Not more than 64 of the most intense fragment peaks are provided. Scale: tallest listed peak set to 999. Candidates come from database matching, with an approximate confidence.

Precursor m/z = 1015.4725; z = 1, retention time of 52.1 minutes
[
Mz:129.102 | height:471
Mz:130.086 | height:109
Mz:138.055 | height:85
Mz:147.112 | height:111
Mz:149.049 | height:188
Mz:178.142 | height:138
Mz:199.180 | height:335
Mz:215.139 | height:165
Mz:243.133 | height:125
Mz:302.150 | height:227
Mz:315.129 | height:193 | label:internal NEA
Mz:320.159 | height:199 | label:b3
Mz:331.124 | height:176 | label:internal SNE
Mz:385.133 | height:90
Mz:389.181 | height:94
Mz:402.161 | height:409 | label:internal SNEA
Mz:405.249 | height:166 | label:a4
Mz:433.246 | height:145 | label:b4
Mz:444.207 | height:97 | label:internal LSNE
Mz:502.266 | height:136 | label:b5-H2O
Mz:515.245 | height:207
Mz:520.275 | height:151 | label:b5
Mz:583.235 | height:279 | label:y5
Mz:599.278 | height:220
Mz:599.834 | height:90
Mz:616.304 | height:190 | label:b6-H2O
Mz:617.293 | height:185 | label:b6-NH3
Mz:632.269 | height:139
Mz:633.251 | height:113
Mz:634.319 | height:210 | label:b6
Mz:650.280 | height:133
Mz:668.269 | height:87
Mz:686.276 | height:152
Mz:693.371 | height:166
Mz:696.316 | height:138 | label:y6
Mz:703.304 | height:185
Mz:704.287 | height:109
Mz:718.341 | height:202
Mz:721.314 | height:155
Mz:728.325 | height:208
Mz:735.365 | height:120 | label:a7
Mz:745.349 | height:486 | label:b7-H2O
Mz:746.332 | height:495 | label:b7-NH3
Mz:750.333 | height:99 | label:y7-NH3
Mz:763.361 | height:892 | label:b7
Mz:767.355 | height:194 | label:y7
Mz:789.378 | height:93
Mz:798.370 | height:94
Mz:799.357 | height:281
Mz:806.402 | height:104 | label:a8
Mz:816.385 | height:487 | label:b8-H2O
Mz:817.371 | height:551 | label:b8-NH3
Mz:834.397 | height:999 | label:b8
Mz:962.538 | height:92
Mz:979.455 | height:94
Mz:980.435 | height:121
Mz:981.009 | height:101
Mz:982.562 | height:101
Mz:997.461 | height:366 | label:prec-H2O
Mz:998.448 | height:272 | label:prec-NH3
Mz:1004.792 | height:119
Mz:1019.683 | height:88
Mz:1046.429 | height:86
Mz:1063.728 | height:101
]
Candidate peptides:
1. FTALSNEAY (prob. 0.99)
Precursor mass error: -0.6 ppm; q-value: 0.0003; From protein: Angiotensin-converting enzyme (ACE, P12821); Neutral mass: 1014.465 Da; Stretches of unproven order: F1-T2

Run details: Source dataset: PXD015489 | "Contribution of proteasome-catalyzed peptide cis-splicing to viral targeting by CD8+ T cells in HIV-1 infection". Species of origin: Homo sapiens. Cells lysed, HLA-I complexes immunoprecipitated with W6/32, peptides acid-eluted, RP-HPLC fractionated (odd/even pools without beta2-microglobulin), label-free LC-MS/MS on Orbitrap Fusion Lumos with de novo sequencing. Conditions of this sample: strain: C8166; material: T cell line cells; treatment: uninfected; extract: HLA class I-bound peptides (W6/32 immunoprecipitation). No protease was used to prepare these peptides. Instrument: Orbitrap Fusion Lumos.